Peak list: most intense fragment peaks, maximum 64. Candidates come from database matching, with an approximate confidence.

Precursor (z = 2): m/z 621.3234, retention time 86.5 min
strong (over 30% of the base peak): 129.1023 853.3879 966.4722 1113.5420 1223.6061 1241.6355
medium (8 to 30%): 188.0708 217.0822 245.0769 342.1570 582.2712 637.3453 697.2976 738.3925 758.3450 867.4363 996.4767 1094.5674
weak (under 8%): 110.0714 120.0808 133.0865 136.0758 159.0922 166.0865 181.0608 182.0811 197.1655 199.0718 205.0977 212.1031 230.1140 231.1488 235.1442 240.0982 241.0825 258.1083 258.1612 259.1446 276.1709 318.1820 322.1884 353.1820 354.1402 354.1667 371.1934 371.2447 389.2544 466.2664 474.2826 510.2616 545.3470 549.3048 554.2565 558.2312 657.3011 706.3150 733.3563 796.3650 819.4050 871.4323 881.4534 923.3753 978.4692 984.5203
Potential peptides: {"KFLGVDMERF": "99%"}
PTMs: none
Precursor error: +3.9 ppm
Share of listed intensity explained: 47%
Backbone bonds with an ion: 8 of 9
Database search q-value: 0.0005
Protein match: Ras GTPase-activating-like protein IQGAP3 (IQGAP3, Q86VI3)
Species: Homo sapiens
Measured neutral mass: 1240.632 Da
Residues the ladder does not order: M7-E8
Peak identities:
120.0808 → immonium F
166.0865 → y1
258.1612 → b2-H2O
259.1446 → b2-NH3
276.1709 → b2
322.1884 → y2
371.2447 → b3-H2O
389.2544 → b3
545.3470 → b5
582.2712 → y4
697.2976 → y5
796.3650 → y6
853.3879 → y7
966.4722 → y8
1113.5420 → y9
1241.6355 → parent
Probable second peptide in the scan: DEEETYRLW, charge 2, m/z 620.78; its peaks: y1 205.0977, b2 245.0769, y2 318.1820, y3 474.2826, y4 637.3453, y5 738.3925, y6 867.4363, b7 923.3753, y7 996.4767

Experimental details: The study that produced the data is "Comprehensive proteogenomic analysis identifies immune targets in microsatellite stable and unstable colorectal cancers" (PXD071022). Sample from Homo sapiens. Sample preparation did not include digestion with a protease. Instrument used: Orbitrap Ascend.